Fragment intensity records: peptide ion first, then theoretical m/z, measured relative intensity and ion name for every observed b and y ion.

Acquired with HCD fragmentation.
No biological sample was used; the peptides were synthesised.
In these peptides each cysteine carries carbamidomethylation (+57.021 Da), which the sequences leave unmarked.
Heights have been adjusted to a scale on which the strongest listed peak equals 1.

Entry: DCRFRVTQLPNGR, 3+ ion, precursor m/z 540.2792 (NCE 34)
* 175.119, 0.32 "y1"
* 222.122, 0.18 "y4^2+"
* 232.140, 0.05 "y2"
* 276.065, 0.06 "b2"
* 278.664, 0.02 "y5^2+"
* 346.183, 0.07 "y3"
* 368.171, 0.15 "b5^2+"
* 432.166, 0.04 "b3"
* 443.236, 1.00 "y4"
* 468.229, 0.06 "b7^2+"
* 520.802, 0.06 "y9^2+"
* 532.259, 0.19 "b8^2+"
* 556.320, 0.23 "y5"
* 588.801, 0.23 "b9^2+"
* 594.336, 0.22 "y10^2+"
* 637.327, 0.03 "b10^2+"
* 684.379, 0.11 "y6"
* 694.349, 0.08 "b11^2+"
* 722.859, 0.08 "b12^2+"
* 785.426, 0.08 "y7"
* 884.495, 0.04 "y8"

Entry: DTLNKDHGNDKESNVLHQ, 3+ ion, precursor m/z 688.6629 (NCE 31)
* 147.076, 0.32 "y1"
* 217.082, 0.21 "b2"
* 284.135, 0.68 "y2"
* 330.166, 0.04 "b3"
* 397.219, 0.10 "y3"
* 412.698, 0.02 "b7^2+"
* 441.209, 0.02 "b8^2+"
* 444.209, 0.03 "b4"
* 477.754, 0.06 "y8^2+"
* 496.288, 0.03 "y4"
* 498.231, 0.06 "b9^2+"
* 535.267, 0.03 "y9^2+"
* 555.744, 0.10 "b10^2+"
* 572.304, 0.02 "b5"
* 592.289, 0.03 "y10^2+"
* 610.331, 0.04 "y5"
* 619.792, 0.11 "b11^2+"
* 620.799, 0.10 "y11^2+"
* 684.313, 0.07 "b12^2+"
* 687.331, 0.16 "b6"
* 689.329, 1.00 "y12^2+"
* 697.363, 0.20 "y6"
* 727.829, 0.04 "b13^2+"
* 746.842, 0.12 "y13^2+"
* 784.850, 0.10 "b14^2+"
* 810.890, 0.13 "y14^2+"
* 824.390, 0.08 "b7"
* 826.405, 0.26 "y7"
* 834.385, 0.21 "b15^2+"
* 867.911, 0.26 "y15^2+"
* 881.411, 0.03 "b8"
* 890.927, 0.39 "b16^2+"
* 924.453, 0.14 "y16^2+"
* 954.500, 0.07 "y8"
* 959.456, 0.12 "b17^2+"
* 995.454, 0.04 "b9"
* 1069.527, 0.03 "y9"
* 1110.481, 0.09 "b10"
* 1183.570, 0.03 "y10"
* 1240.592, 0.03 "y11"
* 1377.651, 0.02 "y12"

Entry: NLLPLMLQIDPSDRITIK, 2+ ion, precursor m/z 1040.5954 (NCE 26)
* 147.113, 0.03 "y1"
* 228.134, 0.18 "b2"
* 341.218, 0.23 "b3"
* 361.245, 0.04 "y3"
* 630.430, 0.08 "y5"
* 682.396, 0.06 "b6"
* 795.480, 0.08 "b7"
* 870.490, 1.00 "y15^2+"
* 911.001, 0.05 "b16^2+"
* 923.538, 0.06 "b8"
* 927.032, 0.23 "y16^2+"
* 929.541, 0.57 "y8"
* 1044.568, 0.07 "y9"
* 1151.649, 0.25 "b10"
* 1285.711, 0.06 "y11"
* 1739.972, 0.06 "y15"

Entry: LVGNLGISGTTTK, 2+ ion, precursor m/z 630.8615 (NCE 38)
* 147.113, 0.19 "y1"
* 213.160, 1.00 "b2"
* 248.160, 0.11 "y2"
* 270.181, 0.05 "b3"
* 349.208, 0.10 "y3"
* 384.224, 0.05 "b4"
* 450.256, 0.07 "y4"
* 507.277, 0.13 "y5"
* 594.309, 0.33 "y6"
* 707.393, 0.11 "y7"
* 764.415, 0.43 "y8"
* 877.499, 0.07 "y9"
* 991.542, 0.03 "y10"
* 1048.563, 0.24 "y11"